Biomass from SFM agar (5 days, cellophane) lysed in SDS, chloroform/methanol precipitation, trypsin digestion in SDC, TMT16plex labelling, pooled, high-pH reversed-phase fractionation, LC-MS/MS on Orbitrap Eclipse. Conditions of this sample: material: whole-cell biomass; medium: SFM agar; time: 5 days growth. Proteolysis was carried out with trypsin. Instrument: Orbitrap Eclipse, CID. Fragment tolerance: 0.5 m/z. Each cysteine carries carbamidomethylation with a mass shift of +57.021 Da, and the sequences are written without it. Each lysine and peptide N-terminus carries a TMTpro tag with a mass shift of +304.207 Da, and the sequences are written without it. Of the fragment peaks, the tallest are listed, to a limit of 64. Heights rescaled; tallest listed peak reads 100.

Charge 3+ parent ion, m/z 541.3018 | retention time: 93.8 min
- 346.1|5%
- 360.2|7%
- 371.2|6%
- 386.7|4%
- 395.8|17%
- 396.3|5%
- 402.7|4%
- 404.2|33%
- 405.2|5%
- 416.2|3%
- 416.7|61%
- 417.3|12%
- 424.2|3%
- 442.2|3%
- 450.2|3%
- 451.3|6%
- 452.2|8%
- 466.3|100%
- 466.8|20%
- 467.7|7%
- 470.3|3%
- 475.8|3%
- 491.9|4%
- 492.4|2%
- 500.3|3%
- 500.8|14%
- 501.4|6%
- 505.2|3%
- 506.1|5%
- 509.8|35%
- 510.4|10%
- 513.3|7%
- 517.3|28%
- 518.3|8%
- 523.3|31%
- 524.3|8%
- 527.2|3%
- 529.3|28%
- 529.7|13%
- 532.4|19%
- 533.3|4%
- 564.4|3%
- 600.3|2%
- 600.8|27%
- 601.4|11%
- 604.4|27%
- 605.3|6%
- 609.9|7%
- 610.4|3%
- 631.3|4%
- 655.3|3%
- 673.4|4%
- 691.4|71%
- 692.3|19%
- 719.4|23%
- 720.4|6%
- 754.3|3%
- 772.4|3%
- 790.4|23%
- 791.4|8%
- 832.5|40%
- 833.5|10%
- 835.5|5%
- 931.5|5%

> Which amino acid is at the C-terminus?
Arginine, symbol R.

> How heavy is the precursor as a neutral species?
That works out to 1620.884 Da: (m/z − 1.00728) × 3.

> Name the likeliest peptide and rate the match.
{"VEWLVSSLNDR": "99%"}

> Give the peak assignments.
466.3,b5++
691.4,y6 or a3
416.7,b4++
832.5,b4
509.8,b6++
404.2,y3
517.3,y4
600.8,b8-H2O++ or y10-H2O++
604.4,y5
719.4,b3
790.4,y7
395.8,y7++
500.8,b6-H2O++
833.5,b4 13C
452.2,y8++
518.3,y4 13C
791.4,y7 13C
605.3,y5 13C
720.4,b3 13C
405.2,y3 13C
346.1,y6++
931.5,b5

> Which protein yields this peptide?
N-acetyltransferase domain-containing protein (KY5_5662, A0A291QFW7), residues 129 to 139.

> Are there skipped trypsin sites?
The peptide contains none.